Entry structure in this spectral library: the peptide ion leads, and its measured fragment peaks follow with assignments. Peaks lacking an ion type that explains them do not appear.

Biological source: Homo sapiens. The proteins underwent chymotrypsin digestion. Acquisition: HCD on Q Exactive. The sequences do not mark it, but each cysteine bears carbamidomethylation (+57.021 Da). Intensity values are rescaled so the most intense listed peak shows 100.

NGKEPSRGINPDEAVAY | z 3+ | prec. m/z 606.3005
136.076 / 43 (immonium Y)
143.118 / 8 (int(GI-CO))
171.113 / 5 (int(GI))
182.081 / 100 (y1)
186.123 / 3 (int(GK))
213.087 / 8 (int(PD))
253.118 / 52 (y2)
283.141 / 5 (b3-NH3)
300.167 / 3 (b3)
342.129 / 8 (int(PDE))
413.166 / 11 (int(PDEA))
429.209 / 12 (b4)
527.276 / 12 (b10(2+))
625.341 / 8 (int(PSRGIN))
633.315 / 21 (b12(2+))
689.326 / 8 (b13-NH3(2+))
697.837 / 45 (b13(2+))
724.348 / 8 (b14-H2O(2+))
724.845 / 14 (b14-NH3(2+))
733.355 / 70 (b14(2+))
774.379 / 6 (b15-NH3(2+))
782.888 / 13 (b15(2+))
939.505 / 4 (b9)
1053.543 / 13 (b10)
1465.693 / 4 (b14)
Reliability: 0.99

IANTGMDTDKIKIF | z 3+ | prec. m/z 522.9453
120.081 / 67 (immonium F)
157.133 / 100 (a2)
166.086 / 56 (y1)
185.128 / 69 (b2)
186.087 / 22 (int(AN))
188.103 / 28 (int(NT-CO))
216.098 / 34 (int(NT))
242.186 / 13 (int(KI))
255.108 / 8 (int(NTG-H2O))
273.119 / 10 (int(NTG))
279.170 / 37 (y2)
287.134 / 9 (int(ANT))
407.265 / 23 (y3)
555.799 / 7 (y9(2+))
584.307 / 17 (y10(2+))
625.826 / 7 (y11-H2O(2+))
634.831 / 19 (y11(2+))
644.830 / 14 (b12(2+))
682.849 / 8 (y12-H2O(2+))
683.339 / 10 (y12-NH3(2+))
691.853 / 15 (y12(2+))
701.377 / 10 (b13(2+))
718.363 / 11 (y13-H2O(2+))
727.373 / 15 (y13(2+))
864.526 / 9 (y7)
979.544 / 20 (y8)
1030.460 / 9 (b10-NH3)
1047.480 / 16 (b10)
1167.604 / 21 (y10)
1268.660 / 8 (y11)
Reliability: 0.99

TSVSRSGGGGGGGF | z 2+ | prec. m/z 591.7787
120.081 / 79 (immonium F)
161.092 / 35 (a2)
166.086 / 100 (y1)
171.076 / 12 (b2-H2O)
187.108 / 8 (int(SV))
189.087 / 46 (b2)
205.098 / 7 (y2-H2O)
223.107 / 65 (y2)
270.145 / 23 (b3-H2O)
280.129 / 13 (y3)
337.151 / 8 (y4)
443.213 / 9 (b11-H2O(2+))
452.218 / 9 (b11(2+))
471.725 / 12 (b12-H2O(2+))
500.238 / 10 (b13-H2O(2+))
509.241 / 11 (b13(2+))
531.290 / 17 (b5)
582.768 / 16 (p-H2O(2+))
652.274 / 9 (y9)
675.345 / 13 (b7)
732.365 / 11 (b8)
789.383 / 15 (b9)
808.365 / 16 (y10)
829.389 / 13 (b10-NH3)
846.408 / 21 (b10)
875.433 / 10 (a11)
895.400 / 83 (y11)
903.427 / 37 (b11)
932.452 / 14 (a12)
960.445 / 54 (b12)
994.468 / 64 (y12)
1017.469 / 66 (b13)
1081.494 / 15 (y13)
Reliability: 0.99

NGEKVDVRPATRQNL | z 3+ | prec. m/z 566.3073
172.072 / 6 (b2)
301.115 / 7 (b3)
527.809 / 100 (y9(2+))
560.631 / 15 (p-NH3(3+))
585.324 / 13 (y10(2+))
626.275 / 5 (b6-NH3)
634.857 / 20 (y11(2+))
643.304 / 22 (b6)
698.904 / 17 (y12(2+))
763.427 / 6 (y13(2+))
791.938 / 7 (y14(2+))
799.440 / 10 (y7)
Reliability: 0.99

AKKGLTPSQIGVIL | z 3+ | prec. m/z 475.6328
129.102 / 37 (int(GV-CO))
132.102 / 100 (y1)
143.118 / 5 (int(GL-CO))
157.097 / 6 (int(GV))
171.113 / 8 (int(GL))
185.092 / 6 (int(PS))
200.139 / 8 (b2)
216.098 / 6 (int(SQ))
245.186 / 43 (y2)
295.140 / 12 (int(PSQ-H2O))
313.150 / 26 (int(PSQ))
398.239 / 7 (int(QIGV))
426.233 / 12 (int(PSQI))
447.267 / 5 (b9-H2O(2+))
456.268 / 29 (b9(2+))
498.341 / 5 (b5)
512.811 / 14 (b10(2+))
532.317 / 12 (b11-H2O(2+))
532.812 / 9 (b11-NH3(2+))
541.322 / 56 (b11(2+))
581.378 / 5 (b6-H2O)
581.851 / 13 (b12-H2O(2+))
590.855 / 44 (b12(2+))
599.388 / 20 (b6)
911.528 / 11 (b9)
1024.609 / 6 (b10)
1081.637 / 20 (b11)
1180.703 / 15 (b12)
Reliability: 0.98

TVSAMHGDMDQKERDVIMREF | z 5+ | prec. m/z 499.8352
120.081 / 100 (immonium F)
166.086 / 69 (y1)
173.128 / 98 (a2)
201.123 / 18 (b2)
566.274 / 8 (y13(3+))
566.609 / 9 (y13(3+)+i)
582.269 / 16 (y4)
597.800 / 12 (y9(2+))
623.624 / 8 (y15(3+))
623.962 / 11 (y15(3+)+i)
661.846 / 15 (y10(2+))
669.310 / 33 (y16(3+))
695.357 / 10 (y5)
712.988 / 10 (y17(3+))
725.876 / 8 (y11(2+))
765.683 / 7 (y19(3+))
934.933 / 12 (y15(2+))
Reliability: 0.99